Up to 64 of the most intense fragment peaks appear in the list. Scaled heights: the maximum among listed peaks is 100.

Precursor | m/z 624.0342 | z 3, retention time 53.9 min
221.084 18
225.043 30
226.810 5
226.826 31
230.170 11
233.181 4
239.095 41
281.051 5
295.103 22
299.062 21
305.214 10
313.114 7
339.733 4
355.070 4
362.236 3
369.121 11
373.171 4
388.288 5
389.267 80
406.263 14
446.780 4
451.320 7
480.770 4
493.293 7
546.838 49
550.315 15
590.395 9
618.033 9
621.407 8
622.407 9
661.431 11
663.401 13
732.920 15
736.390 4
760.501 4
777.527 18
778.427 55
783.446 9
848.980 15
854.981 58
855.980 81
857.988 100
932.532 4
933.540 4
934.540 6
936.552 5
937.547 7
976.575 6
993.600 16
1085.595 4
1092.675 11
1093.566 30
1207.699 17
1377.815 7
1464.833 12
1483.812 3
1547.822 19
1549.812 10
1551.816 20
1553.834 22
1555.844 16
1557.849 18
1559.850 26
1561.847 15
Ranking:
1. [TMTpro]-TSGIDVTDVAK[TMTpro]R - 0.99
Calculated monoisotopic mass: 1869.0817 Da; Share of listed intensity explained: 38%; Protein match: Glycine dehydrogenase (decarboxylating) (gcvP, Q6MPZ6); Protein positions: 822-833
Marked peaks: {"y3²⁺": 339.73, "y4": 777.53, "y4²⁺": 389.27, "y5²⁺": 446.78, "y6": 993.60, "y7": 1092.68, "y7²⁺": 546.84, "y8": 1207.70, "y10": 1377.82, "y11": 1464.83, "y11²⁺": 732.92, "b1": 406.26, "b2": 493.29, "b3": 550.32, "b4": 663.40, "b5": 778.43, "b8": 1093.57, "y2-NH3": 590.40, "y3-NH3": 661.43, "y4-NH3": 760.50, "y6-NH3": 976.58, "precursor-H2O³⁺": 618.03, "SGID internal": 373.17, "cleaved tag": 305.21}

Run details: Biological source: Bdellovibrio bacteriovorus HD100. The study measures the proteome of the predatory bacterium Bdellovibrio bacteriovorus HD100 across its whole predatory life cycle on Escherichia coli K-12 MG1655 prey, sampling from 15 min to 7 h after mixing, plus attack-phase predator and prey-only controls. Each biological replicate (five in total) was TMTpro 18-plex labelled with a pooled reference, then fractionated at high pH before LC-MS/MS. Recorded for this sample: strain: HD100 and K-12 MG1655; material: cell pellet; genotype: wild type; medium: Ca/HEPES buffer. Peptides were produced with trypsin as the protease. The peptides were measured on Orbitrap Fusion Lumos.